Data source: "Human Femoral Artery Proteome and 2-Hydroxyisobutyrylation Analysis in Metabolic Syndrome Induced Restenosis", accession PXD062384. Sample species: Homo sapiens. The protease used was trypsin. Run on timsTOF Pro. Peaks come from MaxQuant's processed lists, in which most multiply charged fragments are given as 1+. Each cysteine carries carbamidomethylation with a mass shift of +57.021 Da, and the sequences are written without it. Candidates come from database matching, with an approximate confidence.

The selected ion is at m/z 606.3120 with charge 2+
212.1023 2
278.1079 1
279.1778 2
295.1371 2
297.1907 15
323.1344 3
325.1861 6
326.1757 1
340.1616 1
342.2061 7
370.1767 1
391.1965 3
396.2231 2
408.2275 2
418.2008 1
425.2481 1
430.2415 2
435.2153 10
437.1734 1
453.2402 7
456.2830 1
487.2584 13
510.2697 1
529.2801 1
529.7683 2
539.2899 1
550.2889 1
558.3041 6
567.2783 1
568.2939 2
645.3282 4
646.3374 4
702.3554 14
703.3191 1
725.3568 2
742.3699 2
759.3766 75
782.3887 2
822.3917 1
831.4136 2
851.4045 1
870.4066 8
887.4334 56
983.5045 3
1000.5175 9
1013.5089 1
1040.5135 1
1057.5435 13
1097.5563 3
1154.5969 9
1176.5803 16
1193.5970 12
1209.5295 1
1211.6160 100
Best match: GPGLQGGSAGSPAR, probability 99%
Mods: none; Bond coverage: 10 of 13; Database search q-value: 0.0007; Species: Homo sapiens; Neutral mass: 1210.609 Da; Peptide ends: one end was not made by the enzyme; Residues whose order the peaks leave open: S11-R14
Ion assignments:
212.1023 2 b3
278.1079 1 n/a
279.1778 2 n/a
295.1371 2 n/a
297.1907 15 a4
323.1344 3 n/a
325.1861 6 b4
326.1757 1 n/a
340.1616 1 n/a
342.2061 7 n/a
370.1767 1 n/a
391.1965 3 n/a
396.2231 2 int(PGLQ)
408.2275 2 n/a
418.2008 1 n/a
425.2481 1 a5
430.2415 2 y4
435.2153 10 y10-H2O++
437.1734 1 n/a
453.2402 7 b5
456.2830 1 n/a
487.2584 13 y5
510.2697 1 b6
529.2801 1 y12++
529.7683 2 n/a
539.2899 1 n/a
550.2889 1 n/a
558.3041 6 y6
567.2783 1 b7
568.2939 2 n/a
645.3282 4 y7
646.3374 4 n/a
702.3554 14 y8
703.3191 1 n/a
725.3568 2 b9
742.3699 2 n/a
759.3766 75 y9
782.3887 2 b10
822.3917 1 n/a
831.4136 2 n/a
851.4045 1 b11-H2O
870.4066 8 y10-NH3
887.4334 56 y10
983.5045 3 y11-NH3
1000.5175 9 y11
1013.5089 1 n/a
1040.5135 1 y12-NH3
1057.5435 13 y12
1097.5563 3 n/a
1154.5969 9 y13
1176.5803 16 n/a
1193.5970 12 n/a
1209.5295 1 n/a
1211.6160 100 precursor